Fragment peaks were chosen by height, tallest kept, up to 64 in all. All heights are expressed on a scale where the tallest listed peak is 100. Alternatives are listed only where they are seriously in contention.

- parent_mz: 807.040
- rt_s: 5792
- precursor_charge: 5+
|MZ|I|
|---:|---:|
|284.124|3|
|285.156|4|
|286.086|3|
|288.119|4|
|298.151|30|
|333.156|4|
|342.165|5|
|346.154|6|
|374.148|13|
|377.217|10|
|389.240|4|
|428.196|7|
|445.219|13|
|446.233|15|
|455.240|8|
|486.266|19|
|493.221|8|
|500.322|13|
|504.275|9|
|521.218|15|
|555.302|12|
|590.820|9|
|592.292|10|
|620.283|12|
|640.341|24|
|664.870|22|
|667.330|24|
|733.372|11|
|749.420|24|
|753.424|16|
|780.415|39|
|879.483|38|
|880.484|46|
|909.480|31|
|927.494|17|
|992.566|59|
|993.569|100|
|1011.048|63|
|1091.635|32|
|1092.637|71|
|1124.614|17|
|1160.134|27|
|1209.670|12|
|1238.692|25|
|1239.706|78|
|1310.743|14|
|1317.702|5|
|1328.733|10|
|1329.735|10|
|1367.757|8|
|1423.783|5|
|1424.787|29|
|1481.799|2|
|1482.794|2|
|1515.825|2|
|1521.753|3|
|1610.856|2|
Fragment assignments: {"285.156": "internal-VAN", "377.217": "b7++", "455.240": "b9-H2O++", "486.266": "b4+", "500.322": "y4+", "555.302": "b11-H2O++", "590.820": "b12-H2O++", "640.341": "b6+", "753.424": "b7+", "909.480": "b9-H2O+", "927.494": "b9+", "1011.048": "y18++", "1124.614": "y20++", "1160.134": "y21++", "1209.670": "y22++", "1481.799": "y13+", "1482.794": "y13+ M+1"}
Sequence: RLTDPGLSSLSALSSQVANLPNTVQHMLLSDALTPQKK
How sure: high
Mods: none | Elemental formula: C174H296N50O57S | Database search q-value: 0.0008
Apparently also in the isolation window: GMGGAFVLVLYDEIK (2+), giving b5+ 374.148, y3+ 389.240, b6+ 521.218, b7+ 620.283, y5+ 667.330, b8+ 733.372, y6+ 780.415, y7+ 879.483, y8+ 992.566, y9+ 1091.635, y13+ 1423.783

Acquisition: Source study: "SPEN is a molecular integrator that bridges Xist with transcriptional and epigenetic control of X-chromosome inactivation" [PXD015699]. organism=Mus musculus. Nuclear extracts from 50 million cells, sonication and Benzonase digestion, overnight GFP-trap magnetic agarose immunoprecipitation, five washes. Digestion protease: trypsin. Mass spectrometer: Q Exactive HF-X. Fragmentation method: HCD.